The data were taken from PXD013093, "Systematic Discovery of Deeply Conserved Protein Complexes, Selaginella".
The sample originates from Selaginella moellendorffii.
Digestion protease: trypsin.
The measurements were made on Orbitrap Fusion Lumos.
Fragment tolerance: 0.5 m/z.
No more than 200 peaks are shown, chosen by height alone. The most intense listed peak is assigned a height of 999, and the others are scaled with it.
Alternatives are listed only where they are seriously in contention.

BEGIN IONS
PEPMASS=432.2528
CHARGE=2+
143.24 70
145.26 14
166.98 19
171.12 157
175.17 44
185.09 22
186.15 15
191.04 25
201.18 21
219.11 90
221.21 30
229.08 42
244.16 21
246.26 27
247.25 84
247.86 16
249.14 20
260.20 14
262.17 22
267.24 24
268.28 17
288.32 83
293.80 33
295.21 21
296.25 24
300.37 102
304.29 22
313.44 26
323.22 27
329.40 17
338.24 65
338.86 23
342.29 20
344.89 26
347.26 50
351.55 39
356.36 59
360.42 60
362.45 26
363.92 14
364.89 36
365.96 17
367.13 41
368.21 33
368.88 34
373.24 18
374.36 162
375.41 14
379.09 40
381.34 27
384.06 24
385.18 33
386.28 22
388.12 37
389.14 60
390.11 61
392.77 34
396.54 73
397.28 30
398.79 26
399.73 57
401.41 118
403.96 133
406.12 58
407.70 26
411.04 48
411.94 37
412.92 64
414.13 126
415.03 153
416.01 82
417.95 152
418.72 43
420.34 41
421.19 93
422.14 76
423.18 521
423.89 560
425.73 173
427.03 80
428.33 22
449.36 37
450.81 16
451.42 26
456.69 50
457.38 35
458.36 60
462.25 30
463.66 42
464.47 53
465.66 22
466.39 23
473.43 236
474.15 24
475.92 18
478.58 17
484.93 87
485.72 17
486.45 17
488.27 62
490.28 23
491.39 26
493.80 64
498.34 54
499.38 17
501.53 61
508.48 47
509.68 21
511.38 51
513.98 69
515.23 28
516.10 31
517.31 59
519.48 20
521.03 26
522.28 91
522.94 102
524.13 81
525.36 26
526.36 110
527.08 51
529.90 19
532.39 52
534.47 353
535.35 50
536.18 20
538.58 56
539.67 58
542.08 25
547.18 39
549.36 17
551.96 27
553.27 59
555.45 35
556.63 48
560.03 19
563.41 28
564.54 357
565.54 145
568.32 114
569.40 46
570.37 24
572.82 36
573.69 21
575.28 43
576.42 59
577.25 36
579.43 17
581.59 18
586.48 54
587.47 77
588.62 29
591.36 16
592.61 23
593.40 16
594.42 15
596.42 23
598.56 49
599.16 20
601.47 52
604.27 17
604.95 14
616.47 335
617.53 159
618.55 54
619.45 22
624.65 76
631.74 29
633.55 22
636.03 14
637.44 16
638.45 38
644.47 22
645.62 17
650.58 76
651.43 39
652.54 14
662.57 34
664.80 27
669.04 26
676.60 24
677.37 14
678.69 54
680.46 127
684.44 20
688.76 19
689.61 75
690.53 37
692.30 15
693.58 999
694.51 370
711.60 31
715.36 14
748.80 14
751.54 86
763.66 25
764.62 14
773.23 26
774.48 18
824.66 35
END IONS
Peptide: AVEYLLR
Conf.: highly likely
Other contenders: n/a
Modified residues: none; Molecular formula: C40H66N10O11; Theoretical neutral mass: 862.4913 Da; Error: -0.2 ppm; Neutral mass: 862.491 Da
Ions assigned: 143.24 (a2) | 171.12 (b2) | 288.32 (y2) | 300.37 (b3) | 401.41 (y3) | 423.18 (prec-H2O^2+) | 564.54 (y4) | 565.54 (y4 isotope) | 576.42 (b5) | 689.61 (b6) | 690.53 (b6 isotope) | 693.58 (y5) | 694.51 (y5 isotope)